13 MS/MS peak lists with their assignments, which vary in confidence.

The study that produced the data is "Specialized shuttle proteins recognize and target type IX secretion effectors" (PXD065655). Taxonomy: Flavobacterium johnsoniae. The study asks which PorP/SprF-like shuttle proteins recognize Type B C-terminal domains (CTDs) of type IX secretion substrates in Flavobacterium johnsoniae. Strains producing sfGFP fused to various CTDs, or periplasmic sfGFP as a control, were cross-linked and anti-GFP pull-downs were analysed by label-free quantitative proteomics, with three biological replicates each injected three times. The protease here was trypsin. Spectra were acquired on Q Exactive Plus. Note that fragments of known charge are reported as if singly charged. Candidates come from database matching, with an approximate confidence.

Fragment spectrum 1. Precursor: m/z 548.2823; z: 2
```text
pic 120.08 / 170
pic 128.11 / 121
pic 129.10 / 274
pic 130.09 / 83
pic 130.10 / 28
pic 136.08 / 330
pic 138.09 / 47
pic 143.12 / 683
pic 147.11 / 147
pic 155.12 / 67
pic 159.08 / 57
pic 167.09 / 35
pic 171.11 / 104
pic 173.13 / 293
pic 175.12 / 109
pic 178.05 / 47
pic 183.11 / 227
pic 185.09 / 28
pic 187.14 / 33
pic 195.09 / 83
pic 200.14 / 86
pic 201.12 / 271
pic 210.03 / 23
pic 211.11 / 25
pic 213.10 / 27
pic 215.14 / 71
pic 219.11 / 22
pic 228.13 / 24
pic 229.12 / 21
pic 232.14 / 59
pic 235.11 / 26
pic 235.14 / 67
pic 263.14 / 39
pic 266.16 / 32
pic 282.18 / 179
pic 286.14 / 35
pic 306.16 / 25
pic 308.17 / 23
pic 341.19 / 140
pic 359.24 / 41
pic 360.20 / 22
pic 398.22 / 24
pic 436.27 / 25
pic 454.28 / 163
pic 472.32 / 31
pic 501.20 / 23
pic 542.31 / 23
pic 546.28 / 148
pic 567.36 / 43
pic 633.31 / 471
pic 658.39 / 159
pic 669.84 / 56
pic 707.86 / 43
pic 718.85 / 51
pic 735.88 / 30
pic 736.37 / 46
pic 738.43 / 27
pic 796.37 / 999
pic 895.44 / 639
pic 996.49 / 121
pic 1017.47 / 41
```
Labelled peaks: 175.12 = y1, 232.14 = y2, 360.20 = y3, 546.28 = y4, 633.31 = y5, 796.37 = y6, 895.44 = y7, 996.49 = y8, 201.12 = b2, 736.37 = b6, 183.11 = b2-18, 282.18 = b3-18, 173.13 = a2, 235.14 = int(VY-28), 263.14 = int(VY), 136.08 = imm. Y
Likeliest peptide: VTVYSWQGR
Est. probability: 99%
Also possible: none in contention
Modifications: none
Precursor mass error: -0.8 ppm
Bond coverage: 8 of 8
Protein: DUF6298 domain-containing protein (Fjoh_4090, A5FCG5)
Protein positions: 280-288
Protein's organism: Flavobacterium johnsoniae
Observed mass: 1094.550 Da

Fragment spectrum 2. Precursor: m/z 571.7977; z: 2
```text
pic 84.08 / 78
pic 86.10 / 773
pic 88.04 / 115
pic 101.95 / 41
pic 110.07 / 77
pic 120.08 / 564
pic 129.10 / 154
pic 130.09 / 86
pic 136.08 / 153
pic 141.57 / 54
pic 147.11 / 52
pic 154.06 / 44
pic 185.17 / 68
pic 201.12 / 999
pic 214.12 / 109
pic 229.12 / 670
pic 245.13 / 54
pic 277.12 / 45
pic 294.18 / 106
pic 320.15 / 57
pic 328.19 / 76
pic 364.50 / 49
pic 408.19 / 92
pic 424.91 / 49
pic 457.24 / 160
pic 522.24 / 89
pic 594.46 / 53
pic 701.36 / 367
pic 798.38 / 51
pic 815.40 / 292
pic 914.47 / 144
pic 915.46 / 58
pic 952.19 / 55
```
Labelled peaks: 147.11 = y1, 294.18 = y2, 457.24 = y3, 701.36 = y5, 815.40 = y6, 914.47 = y7, 229.12 = b2, 328.19 = b3, 129.10 = y1-18, 130.09 = y1-17, 798.38 = y6-17, 88.04 = a1, 201.12 = a2, 214.12 = int(VN), 245.13 = int(PF), 408.19 = int(PFY), 84.08 = imm. K-17, 86.10 = imm. L/I, 120.08 = imm. F, 136.08 = imm. Y
Likeliest peptide: DLVNPFYFK
Est. probability: 99%
Also possible: none in contention
Modifications: none
Precursor mass error: +0.0 ppm
Bond coverage: 6 of 8
Protein: Type II toxin-antitoxin system RelE/ParE family toxin (Fjoh_2527, A5FGX0)
Protein positions: 33-41
Protein's organism: Flavobacterium johnsoniae
Observed mass: 1141.581 Da

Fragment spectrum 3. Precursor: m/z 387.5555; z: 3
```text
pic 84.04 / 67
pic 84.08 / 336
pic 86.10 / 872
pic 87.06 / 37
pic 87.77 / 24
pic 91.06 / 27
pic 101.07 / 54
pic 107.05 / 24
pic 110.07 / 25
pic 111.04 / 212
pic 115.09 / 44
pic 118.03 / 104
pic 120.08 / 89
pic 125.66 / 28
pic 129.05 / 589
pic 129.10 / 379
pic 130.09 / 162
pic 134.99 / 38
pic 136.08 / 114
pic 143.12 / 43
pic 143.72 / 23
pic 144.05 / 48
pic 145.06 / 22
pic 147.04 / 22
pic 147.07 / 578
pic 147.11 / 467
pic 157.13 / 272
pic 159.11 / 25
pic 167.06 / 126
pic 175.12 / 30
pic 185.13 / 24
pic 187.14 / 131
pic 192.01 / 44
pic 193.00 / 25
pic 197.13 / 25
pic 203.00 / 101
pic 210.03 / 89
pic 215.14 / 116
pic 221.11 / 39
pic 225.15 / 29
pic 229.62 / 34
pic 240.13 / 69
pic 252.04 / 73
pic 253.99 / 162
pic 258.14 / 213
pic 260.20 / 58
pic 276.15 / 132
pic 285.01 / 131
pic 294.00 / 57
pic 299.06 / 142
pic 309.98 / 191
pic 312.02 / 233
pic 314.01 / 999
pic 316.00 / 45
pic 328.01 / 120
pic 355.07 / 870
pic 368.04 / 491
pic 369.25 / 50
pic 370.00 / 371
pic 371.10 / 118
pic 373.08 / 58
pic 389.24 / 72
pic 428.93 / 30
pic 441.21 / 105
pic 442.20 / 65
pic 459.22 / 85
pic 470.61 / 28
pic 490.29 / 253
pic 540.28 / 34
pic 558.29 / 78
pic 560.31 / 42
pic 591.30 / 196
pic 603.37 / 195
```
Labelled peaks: 147.11 = y1, 276.15 = y2, 389.24 = y3, 490.29 = y4, 603.37 = y5, 258.14 = b2, 459.22 = b4, 558.29 = b5, 129.10 = y1-18, 130.09 = y1-17, 240.13 = b2-18, 441.21 = b4-18, 442.20 = b4-17, 221.11 = b4-18^2, 540.28 = b5-18, 84.04 = imm. E-18, 84.08 = imm. K-17, 86.10 = imm. L/I, 87.06 = imm. N
Likeliest peptide: KENSVITLEK
Est. probability: 99%
Also possible: none in contention
Modifications: none
Precursor mass error: -0.2 ppm
Bond coverage: 7 of 9
Observed mass: 1159.645 Da

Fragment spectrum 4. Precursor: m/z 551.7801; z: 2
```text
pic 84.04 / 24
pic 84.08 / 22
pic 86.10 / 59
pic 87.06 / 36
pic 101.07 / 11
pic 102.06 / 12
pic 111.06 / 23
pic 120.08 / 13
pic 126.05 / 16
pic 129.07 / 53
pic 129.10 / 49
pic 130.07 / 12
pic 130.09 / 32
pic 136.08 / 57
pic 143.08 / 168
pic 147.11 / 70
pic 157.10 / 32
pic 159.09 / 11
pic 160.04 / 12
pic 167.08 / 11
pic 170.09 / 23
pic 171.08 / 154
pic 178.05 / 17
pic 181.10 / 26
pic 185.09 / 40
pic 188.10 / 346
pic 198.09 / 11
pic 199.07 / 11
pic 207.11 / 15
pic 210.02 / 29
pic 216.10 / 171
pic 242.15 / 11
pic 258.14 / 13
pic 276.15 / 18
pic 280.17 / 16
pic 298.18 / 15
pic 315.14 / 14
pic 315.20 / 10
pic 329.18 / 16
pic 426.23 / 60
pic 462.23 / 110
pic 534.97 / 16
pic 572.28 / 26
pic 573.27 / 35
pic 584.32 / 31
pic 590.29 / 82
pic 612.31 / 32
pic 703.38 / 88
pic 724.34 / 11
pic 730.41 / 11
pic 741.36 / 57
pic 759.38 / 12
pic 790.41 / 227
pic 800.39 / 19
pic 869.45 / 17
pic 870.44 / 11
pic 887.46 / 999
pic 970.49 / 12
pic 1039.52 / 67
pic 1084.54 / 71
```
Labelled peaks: 147.11 = y1, 276.15 = y2, 462.23 = y3, 590.29 = y4, 703.38 = y5, 790.41 = y6, 887.46 = y7, 216.10 = b2, 129.10 = y1-18, 130.09 = y1-17, 258.14 = y2-18, 572.28 = y4-18, 573.27 = y4-17, 869.45 = y7-18, 870.44 = y7-17, 970.49 = y8-18, 198.09 = b2-18, 199.07 = b2-17, 87.06 = a1, 188.10 = a2, 157.10 = int(PS-28), 167.08 = int(PS-18), 185.09 = int(PS), 242.15 = int(IQ), 280.17 = int(PSI-18), 298.18 = int(PSI), 315.14 = int(QW), 329.18 = int(SIQ), 426.23 = int(PSIQ), 612.31 = int(PSIQW), 741.36 = int(PSIQWE), 84.04 = imm. E-18, 84.08 = imm. K-17, 86.10 = imm. L/I, 101.07 = imm. Q, 102.06 = imm. E, 159.09 = imm. W
Likeliest peptide: NTPSIQWEK
Est. probability: 99%
Also possible: none in contention
Modifications: none
Precursor mass error: +0.2 ppm
Bond coverage: 7 of 8
Protein: Endothelin-converting enzyme/putative endopeptidase (SAMN05444388_108136, A0A1M5RHI3)
Protein positions: 276-284
Protein's organism: Flavobacterium johnsoniae
Observed mass: 1101.546 Da

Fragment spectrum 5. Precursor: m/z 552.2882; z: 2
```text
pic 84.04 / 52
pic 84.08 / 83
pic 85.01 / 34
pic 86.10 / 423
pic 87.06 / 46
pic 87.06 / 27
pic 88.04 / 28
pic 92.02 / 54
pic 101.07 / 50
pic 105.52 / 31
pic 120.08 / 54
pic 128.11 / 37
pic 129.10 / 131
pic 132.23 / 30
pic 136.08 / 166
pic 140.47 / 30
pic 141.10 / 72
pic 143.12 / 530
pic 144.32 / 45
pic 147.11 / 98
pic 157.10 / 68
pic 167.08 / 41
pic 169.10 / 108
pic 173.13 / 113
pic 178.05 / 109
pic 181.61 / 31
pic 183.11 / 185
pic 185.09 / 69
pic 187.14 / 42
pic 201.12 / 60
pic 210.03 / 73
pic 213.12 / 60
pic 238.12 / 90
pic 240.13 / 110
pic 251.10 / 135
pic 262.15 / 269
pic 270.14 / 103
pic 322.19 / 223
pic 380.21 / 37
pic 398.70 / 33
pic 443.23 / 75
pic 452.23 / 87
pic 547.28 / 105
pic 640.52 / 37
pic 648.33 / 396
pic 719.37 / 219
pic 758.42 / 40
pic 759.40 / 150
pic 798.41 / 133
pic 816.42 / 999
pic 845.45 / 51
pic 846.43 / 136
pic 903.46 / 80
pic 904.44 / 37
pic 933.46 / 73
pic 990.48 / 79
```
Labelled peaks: no assignments
Likeliest peptide: no reliable match
Observed mass: 1102.562 Da

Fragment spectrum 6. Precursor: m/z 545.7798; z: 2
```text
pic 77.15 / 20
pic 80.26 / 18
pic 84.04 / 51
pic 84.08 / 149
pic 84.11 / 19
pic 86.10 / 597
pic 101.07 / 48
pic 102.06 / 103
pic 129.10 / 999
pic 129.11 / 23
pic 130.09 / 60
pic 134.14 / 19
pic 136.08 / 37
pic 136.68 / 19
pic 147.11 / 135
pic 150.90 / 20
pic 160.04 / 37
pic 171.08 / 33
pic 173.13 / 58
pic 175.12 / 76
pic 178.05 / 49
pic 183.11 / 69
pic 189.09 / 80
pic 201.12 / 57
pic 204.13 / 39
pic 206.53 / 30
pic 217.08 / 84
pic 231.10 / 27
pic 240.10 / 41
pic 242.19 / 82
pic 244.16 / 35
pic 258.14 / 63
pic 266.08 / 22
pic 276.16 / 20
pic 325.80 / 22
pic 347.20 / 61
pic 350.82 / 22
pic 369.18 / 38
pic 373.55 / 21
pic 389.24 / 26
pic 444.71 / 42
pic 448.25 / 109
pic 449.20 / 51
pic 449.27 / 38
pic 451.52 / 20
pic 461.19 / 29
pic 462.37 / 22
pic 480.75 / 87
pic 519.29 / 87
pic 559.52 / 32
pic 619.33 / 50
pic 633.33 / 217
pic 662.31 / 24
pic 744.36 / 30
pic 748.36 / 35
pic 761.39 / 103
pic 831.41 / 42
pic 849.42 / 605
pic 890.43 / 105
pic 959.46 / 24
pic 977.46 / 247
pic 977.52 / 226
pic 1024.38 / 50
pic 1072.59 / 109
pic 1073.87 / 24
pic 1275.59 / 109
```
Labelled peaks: 175.12 = y1, 347.20 = y3, 448.25 = y4, 519.29 = y5, 633.33 = y6, 761.39 = y7, 890.43 = y8, 977.46 = y9, 201.12 = b2, 744.36 = b7, 959.46 = y9-18, 183.11 = b2-18, 173.13 = a2, 84.04 = imm. E-18, 86.10 = imm. L/I, 101.07 = imm. Q, 102.06 = imm. E, 129.11 = imm. R
Likeliest peptide: ISEQNATATR
Est. probability: 98%
Also possible: none in contention
Modifications: none
Precursor mass error: +3.3 ppm
Bond coverage: 8 of 9
Protein: Por secretion system C-terminal sorting domain-containing protein (SAMN05444388_11169, A0A1M5TCH5)
Protein positions: 98-107
Protein's organism: Flavobacterium johnsoniae
Observed mass: 1089.545 Da

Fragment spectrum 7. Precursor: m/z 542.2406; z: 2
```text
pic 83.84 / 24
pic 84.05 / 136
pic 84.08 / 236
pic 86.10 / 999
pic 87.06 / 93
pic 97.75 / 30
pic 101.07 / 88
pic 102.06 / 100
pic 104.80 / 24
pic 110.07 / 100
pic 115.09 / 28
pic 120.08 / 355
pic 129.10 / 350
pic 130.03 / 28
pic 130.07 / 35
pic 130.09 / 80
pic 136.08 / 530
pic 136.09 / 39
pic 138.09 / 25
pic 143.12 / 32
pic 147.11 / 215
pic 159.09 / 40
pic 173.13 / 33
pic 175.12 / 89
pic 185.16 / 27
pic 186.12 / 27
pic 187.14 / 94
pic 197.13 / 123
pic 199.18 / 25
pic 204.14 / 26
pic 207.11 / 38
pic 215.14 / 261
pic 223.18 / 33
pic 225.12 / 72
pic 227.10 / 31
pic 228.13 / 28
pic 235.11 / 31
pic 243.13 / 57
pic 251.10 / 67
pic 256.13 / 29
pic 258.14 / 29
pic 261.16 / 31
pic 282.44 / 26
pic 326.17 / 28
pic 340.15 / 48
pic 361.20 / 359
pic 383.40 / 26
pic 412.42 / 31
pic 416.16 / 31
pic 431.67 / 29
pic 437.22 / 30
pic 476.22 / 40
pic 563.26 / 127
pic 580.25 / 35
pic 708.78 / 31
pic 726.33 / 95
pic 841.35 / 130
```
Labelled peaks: 175.12 = y1, 361.20 = y2, 476.22 = y3, 563.26 = y4, 841.35 = y6, 243.13 = b2, 225.12 = b2-18, 340.15 = b3-18, 102.06 = a1, 215.14 = a2, 251.10 = int(YS), 84.05 = imm. E-18, 86.10 = imm. L/I, 136.08 = imm. Y, 159.09 = imm. W
Likeliest peptide: ELDYSDWR
Est. probability: 95%
Also possible: none in contention
Modifications: none
Precursor mass error: -0.2 ppm
Bond coverage: 5 of 7
Protein: Acetylxylan esterase (Fjoh_4084, A5FCH2)
Protein positions: 58-65
Protein's organism: Flavobacterium johnsoniae
Observed mass: 1082.467 Da

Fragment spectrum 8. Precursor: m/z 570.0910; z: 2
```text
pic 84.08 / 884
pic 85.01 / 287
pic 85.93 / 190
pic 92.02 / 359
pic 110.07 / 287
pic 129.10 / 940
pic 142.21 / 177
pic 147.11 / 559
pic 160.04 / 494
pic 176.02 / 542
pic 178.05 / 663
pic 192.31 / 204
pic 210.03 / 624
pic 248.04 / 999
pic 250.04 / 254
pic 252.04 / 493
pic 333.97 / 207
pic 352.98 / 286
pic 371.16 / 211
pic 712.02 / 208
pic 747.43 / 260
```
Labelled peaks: no assignments
Likeliest peptide: none found
Observed mass: 1138.167 Da

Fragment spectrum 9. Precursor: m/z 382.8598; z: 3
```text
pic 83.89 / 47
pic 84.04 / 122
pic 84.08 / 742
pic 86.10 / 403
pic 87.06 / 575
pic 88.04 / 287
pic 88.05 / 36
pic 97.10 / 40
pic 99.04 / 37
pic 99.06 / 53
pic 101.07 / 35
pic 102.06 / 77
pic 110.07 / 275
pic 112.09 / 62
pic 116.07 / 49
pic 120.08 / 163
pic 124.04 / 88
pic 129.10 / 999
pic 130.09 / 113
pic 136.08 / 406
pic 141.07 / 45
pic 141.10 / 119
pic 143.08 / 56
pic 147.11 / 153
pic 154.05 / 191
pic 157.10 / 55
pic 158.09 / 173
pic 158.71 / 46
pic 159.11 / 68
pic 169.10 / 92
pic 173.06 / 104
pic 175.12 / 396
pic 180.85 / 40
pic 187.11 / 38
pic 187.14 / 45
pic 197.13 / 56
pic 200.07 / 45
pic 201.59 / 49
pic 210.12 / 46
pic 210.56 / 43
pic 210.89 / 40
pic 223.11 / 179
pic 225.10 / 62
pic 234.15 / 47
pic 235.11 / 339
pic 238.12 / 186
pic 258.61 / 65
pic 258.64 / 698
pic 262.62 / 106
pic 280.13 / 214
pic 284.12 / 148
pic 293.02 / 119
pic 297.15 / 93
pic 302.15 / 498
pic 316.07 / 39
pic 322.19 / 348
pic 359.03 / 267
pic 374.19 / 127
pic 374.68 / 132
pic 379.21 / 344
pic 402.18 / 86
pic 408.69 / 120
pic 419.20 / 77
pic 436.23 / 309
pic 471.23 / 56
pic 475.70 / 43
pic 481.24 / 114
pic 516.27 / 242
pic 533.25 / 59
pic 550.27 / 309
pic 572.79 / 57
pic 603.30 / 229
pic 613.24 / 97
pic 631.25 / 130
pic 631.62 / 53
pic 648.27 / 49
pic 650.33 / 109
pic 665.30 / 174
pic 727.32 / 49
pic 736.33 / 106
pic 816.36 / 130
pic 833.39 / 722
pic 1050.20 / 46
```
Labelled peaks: 175.12 = y1, 322.19 = y2, 436.23 = y3, 550.27 = y4, 665.30 = y5, 736.33 = y6, 833.39 = y7, 481.24 = y8^2, 419.20 = y3-17, 533.25 = y4-17, 648.27 = y5-17, 816.36 = y7-17, 408.69 = y7-17^2, 297.15 = b3-17, 87.06 = a1, 158.09 = a2, 284.12 = int(PAD), 84.08 = imm. K-17, 88.04 = imm. D, 112.09 = imm. R-17, 120.08 = imm. F
Likeliest peptide: NAKPADNNFR
Est. probability: 99%
Also possible: none in contention
Modifications: none
Precursor mass error: -0.2 ppm
Bond coverage: 8 of 9
Protein: Thrombospondin type 3 repeat-containing protein (SAMN05444388_10561, A0A1M5NM96)
Protein positions: 269-278
Protein's organism: Flavobacterium johnsoniae
Observed mass: 1145.558 Da

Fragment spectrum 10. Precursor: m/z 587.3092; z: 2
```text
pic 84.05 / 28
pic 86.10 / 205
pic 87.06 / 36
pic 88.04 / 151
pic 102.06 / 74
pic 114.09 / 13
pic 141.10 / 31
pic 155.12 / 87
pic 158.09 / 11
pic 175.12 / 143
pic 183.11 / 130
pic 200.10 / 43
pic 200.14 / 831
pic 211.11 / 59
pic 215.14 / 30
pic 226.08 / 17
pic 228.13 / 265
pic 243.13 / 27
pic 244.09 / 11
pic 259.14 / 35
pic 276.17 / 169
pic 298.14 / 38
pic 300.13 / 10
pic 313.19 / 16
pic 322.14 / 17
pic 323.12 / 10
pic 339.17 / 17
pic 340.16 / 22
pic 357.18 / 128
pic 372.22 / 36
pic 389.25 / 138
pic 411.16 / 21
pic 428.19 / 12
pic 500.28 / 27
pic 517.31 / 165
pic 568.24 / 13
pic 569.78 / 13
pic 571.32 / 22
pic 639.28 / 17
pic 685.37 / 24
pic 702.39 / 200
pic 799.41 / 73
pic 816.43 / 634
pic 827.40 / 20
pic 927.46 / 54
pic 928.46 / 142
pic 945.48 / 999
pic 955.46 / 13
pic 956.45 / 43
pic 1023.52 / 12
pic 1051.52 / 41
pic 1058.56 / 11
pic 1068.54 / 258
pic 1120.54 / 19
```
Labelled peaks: no assignments
Likeliest peptide: not identified
Observed mass: 1172.604 Da

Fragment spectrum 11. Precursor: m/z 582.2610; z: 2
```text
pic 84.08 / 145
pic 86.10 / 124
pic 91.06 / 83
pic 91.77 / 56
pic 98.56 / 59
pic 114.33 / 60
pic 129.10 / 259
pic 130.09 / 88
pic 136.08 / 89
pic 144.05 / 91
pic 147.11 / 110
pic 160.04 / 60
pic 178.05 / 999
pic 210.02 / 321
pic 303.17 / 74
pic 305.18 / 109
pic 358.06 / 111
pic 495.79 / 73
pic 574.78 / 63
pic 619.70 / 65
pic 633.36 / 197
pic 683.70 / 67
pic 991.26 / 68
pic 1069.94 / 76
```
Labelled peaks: no assignments
Likeliest peptide: none found
Observed mass: 1162.507 Da

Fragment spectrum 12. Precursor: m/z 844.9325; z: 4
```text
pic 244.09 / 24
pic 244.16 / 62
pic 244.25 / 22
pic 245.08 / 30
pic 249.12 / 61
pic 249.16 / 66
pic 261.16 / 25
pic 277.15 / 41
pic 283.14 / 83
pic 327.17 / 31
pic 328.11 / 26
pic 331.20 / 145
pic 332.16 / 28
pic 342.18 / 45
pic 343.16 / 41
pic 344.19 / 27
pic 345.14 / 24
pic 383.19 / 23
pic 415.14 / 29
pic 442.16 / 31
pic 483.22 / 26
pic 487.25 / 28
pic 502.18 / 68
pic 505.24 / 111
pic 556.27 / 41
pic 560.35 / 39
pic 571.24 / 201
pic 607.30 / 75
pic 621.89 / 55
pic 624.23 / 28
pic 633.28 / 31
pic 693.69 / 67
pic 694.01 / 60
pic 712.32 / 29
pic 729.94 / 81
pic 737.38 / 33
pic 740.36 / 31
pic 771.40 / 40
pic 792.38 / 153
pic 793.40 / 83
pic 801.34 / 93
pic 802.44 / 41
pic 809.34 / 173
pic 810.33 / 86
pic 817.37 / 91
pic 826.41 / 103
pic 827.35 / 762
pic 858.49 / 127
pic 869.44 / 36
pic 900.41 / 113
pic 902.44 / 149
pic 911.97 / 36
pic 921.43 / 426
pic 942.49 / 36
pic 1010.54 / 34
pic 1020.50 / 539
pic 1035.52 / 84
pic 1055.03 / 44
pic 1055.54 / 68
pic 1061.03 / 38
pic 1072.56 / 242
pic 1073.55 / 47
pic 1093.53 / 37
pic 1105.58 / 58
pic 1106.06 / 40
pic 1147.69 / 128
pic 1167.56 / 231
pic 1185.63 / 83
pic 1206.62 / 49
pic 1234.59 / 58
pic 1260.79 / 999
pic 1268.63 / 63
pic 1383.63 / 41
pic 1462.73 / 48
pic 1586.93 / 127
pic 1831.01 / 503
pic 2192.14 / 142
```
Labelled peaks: 244.16 = y2, 331.20 = y3, 607.30 = y5, 792.38 = y7, 921.43 = y8, 1020.50 = y9, 1167.56 = y10, 1268.63 = y11, 1383.63 = y12, 1147.69 = b10, 1260.79 = b11, 729.94 = b13^2, 1586.93 = b14, 858.49 = b15^2, 1831.01 = b16, 1055.03 = b18^2, 1105.58 = b19^2, 737.38 = b19^3, 621.89 = b11-18^2, 2192.14 = b19-18, 244.09 = int(EN), 245.08 = int(ED), 249.12 = int(TF), 327.17 = int(PTQ), 343.16 = int(VEN), 571.24 = int(PTQED), 1055.54 = b18^2 isotope
Likeliest peptide: KLNIIRPNPTLPTQEDYDTFVENAFESPK
Est. probability: 99%
Also possible: none in contention
Modifications: none
Precursor mass error: +0.7 ppm
Bond coverage: 15 of 28
Protein: von Willebrand factor, type A (Fjoh_5035, A5F9T1)
Protein positions: 227-255
Protein's organism: Flavobacterium johnsoniae
Observed mass: 3375.701 Da

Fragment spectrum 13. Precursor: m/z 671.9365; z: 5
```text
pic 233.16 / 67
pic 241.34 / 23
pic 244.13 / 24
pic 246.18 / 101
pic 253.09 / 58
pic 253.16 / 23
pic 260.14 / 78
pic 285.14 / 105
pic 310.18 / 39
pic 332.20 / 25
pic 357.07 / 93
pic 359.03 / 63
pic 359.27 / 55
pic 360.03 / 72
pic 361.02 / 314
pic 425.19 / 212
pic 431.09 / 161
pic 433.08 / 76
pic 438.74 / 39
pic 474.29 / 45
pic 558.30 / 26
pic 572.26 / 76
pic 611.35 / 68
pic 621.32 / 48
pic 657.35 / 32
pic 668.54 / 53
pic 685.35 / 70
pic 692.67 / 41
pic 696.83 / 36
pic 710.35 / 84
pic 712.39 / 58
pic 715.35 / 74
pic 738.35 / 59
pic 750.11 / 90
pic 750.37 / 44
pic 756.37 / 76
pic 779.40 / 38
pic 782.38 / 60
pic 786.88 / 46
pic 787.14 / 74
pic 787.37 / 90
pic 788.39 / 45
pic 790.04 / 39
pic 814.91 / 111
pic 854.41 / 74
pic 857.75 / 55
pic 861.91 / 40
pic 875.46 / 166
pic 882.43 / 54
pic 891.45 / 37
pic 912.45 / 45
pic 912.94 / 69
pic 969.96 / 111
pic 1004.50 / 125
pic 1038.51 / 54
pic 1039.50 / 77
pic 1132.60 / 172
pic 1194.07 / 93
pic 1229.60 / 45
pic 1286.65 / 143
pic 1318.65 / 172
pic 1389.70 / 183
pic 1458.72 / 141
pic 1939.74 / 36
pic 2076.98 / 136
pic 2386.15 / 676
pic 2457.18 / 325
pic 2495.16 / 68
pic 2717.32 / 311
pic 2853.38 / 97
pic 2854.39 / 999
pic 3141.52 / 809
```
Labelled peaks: 246.18 = y2, 359.27 = y3, 474.29 = y4, 611.35 = y5, 712.39 = y6, 875.46 = y7, 1004.50 = y8, 1132.60 = y9, 1318.65 = y11, 1389.70 = y12, 788.39 = y13^2, 912.45 = y15^2, 969.96 = y16^2, 1038.51 = y17^2, 692.67 = y17^3, 2386.15 = y20, 2457.18 = y21, 2717.32 = y23, 2854.39 = y24, 3141.52 = y26, 558.30 = y9-17^2, 1229.60 = y10-18, 621.32 = b5-18, 882.43 = b15-17^2, 668.54 = parent-17^5, 253.09 = int(HD), 285.14 = int(HF), 332.20 = int(FIA), 425.19 = int(TWH), 572.26 = int(TWHF)
Likeliest peptide: TLTWHFIAPNVHDFTWAADKEYTHDIVK
Est. probability: 99%
Also possible: none in contention
Modifications: none
Precursor mass error: -0.0 ppm
Bond coverage: 19 of 27
Observed mass: 3354.646 Da